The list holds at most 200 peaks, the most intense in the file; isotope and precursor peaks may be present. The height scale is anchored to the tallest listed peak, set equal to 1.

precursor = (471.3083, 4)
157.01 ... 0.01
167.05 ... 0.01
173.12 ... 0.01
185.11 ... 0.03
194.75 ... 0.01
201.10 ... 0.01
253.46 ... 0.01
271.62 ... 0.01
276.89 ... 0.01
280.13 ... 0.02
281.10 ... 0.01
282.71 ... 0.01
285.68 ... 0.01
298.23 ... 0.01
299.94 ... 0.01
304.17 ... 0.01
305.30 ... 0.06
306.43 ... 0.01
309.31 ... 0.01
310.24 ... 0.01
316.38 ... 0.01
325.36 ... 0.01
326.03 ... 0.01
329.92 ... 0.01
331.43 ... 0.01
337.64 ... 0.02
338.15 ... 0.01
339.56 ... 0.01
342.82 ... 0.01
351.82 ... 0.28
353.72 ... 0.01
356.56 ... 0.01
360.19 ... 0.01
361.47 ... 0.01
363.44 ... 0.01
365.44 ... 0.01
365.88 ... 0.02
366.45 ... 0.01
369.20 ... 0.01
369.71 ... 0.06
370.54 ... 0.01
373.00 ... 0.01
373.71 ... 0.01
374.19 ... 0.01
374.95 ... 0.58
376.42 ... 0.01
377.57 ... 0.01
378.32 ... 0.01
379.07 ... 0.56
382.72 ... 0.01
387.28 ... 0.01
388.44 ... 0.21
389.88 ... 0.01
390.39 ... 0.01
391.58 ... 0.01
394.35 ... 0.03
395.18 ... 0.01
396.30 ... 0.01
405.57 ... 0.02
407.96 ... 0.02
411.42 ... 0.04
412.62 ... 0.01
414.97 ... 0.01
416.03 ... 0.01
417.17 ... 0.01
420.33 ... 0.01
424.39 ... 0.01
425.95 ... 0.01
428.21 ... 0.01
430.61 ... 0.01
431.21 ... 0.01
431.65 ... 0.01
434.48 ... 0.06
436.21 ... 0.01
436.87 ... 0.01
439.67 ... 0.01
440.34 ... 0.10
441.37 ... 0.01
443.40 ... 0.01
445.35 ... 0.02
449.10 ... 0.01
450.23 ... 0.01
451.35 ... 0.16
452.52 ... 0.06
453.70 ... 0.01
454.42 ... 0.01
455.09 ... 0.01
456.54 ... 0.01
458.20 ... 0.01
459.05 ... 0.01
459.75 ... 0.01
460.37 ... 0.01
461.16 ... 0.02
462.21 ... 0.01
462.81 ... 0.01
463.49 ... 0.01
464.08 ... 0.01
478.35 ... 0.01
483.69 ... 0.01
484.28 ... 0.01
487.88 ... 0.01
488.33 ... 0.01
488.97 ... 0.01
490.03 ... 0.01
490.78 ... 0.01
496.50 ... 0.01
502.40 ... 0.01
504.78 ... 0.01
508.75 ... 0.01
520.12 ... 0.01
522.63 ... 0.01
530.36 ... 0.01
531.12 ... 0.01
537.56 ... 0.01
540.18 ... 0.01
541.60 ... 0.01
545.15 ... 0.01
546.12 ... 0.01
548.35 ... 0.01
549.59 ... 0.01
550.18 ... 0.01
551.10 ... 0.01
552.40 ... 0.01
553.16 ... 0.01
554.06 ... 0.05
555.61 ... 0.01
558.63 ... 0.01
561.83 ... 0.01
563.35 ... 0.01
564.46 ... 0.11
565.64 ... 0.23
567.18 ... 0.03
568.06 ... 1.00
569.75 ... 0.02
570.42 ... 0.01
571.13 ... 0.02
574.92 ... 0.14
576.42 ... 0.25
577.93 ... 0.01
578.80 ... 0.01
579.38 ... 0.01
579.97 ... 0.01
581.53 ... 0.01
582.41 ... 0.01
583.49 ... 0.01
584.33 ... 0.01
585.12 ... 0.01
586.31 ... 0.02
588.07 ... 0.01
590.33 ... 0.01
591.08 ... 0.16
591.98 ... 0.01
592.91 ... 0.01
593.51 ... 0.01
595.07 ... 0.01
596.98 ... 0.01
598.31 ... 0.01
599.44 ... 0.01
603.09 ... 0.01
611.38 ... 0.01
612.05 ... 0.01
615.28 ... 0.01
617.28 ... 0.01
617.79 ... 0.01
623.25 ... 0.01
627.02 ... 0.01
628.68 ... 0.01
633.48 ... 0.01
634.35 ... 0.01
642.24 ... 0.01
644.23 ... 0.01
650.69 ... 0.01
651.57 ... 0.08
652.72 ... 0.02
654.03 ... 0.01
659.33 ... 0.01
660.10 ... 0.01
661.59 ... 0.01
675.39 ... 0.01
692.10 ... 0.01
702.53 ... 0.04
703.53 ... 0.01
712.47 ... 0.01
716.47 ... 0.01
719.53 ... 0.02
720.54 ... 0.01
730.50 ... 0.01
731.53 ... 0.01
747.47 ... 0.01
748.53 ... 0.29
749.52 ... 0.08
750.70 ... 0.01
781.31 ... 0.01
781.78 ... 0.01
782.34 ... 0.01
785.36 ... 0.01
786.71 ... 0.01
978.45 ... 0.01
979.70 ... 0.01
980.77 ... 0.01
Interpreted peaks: 451.35 is y1 +K[+304.2071], 564.46 is y2 +L, 651.57 is y3 +S, 748.53 is y4 +P, 374.95 is y4 2+, 591.08 is y5 2+ +K[+304.2071], 565.64 is b2 +[+304.2071]-FI, 702.53 is b3 +H, 351.82 is b3 2+, 568.06 is b4 2+ +K[+304.2071], 379.07 is b4 3+, 365.88 is y4-H2O 2+, 440.34 is y6 3+ or b6 3+, 652.72 is y3 iso1, 703.53 is b3 iso1, 749.52 is y4 iso1
Likeliest peptide: [+304.2071]-FIHK[+304.2071]PSLK[+304.2071] (prob. 99%)
Elemental formula: C71[13C]21H151N15[15N]6O19; Calculated mass: 1881.2022 Da; Precursor mass error: +1.0 ppm; Backbone bonds with an ion: 6 of 7; Protein match: Alpha-1,3/1,6-mannosyltransferase ALG2 (Alg2, Q9DBE8); Location: 376-383; Neutral mass: 1881.204 Da; Residues whose order the peaks leave open: F1-I2

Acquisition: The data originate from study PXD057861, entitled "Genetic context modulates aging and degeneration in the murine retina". The analysed material came from Mus musculus. Conditions of this sample: material: retina; mixed conditions: nine mouse strains at 4, 12 and 18 months, both sexes, plus pooled carrier channel. The enzyme used for digestion was trypsin. MS2 spectra: CID, acquired on Orbitrap Eclipse. Low-resolution MS/MS; allow 0.5 m/z on fragment masses.